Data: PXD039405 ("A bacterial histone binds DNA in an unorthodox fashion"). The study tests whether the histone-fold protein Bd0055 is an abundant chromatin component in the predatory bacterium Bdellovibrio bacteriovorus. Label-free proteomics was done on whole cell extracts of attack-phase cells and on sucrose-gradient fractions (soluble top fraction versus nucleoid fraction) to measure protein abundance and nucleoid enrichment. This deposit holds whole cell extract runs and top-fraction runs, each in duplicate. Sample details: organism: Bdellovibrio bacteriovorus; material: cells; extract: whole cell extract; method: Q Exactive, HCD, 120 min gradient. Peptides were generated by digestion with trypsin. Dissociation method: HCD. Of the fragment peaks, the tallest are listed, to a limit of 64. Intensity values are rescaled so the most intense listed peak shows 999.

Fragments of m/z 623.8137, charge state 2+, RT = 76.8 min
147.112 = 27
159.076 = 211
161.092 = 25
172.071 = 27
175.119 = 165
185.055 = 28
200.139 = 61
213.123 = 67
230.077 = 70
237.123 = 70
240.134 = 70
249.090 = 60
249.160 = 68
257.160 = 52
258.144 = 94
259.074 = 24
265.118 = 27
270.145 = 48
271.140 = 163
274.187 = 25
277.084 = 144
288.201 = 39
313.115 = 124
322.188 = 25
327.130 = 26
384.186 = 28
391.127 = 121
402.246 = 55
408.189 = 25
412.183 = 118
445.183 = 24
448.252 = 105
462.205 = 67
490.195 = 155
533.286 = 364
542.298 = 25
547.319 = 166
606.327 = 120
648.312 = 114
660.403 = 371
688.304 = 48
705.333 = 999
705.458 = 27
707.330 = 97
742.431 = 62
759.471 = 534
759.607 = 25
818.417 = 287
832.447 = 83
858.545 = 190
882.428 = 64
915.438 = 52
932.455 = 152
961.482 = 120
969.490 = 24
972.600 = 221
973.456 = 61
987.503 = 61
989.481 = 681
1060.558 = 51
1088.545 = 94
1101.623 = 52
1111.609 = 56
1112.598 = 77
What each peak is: {"175.119": "y1", "274.187": "y2", "402.246": "y3", "533.286": "y4", "648.312": "y5", "705.333": "y6", "818.417": "y7", "932.455": "y8", "989.481": "y9", "1088.545": "y10", "159.076": "b2", "258.144": "b3", "257.160": "y2-NH3", "688.304": "y6-NH3", "915.438": "y8-NH3", "240.134": "b3-H2O", "412.183": "b5-NH3", "172.071": "internal GN", "271.140": "internal VGN"}
Top hit: SAVGNIGDMQVR, probability 0.99
Chemical formula: C50H87N17O18S; Monoisotopic mass: 1245.6136 Da; Precursor error: -0.6 ppm; Bonds covered: 10 of 11; Neutral mass: 1245.613 Da; Order not shown by the fragments: S1-A2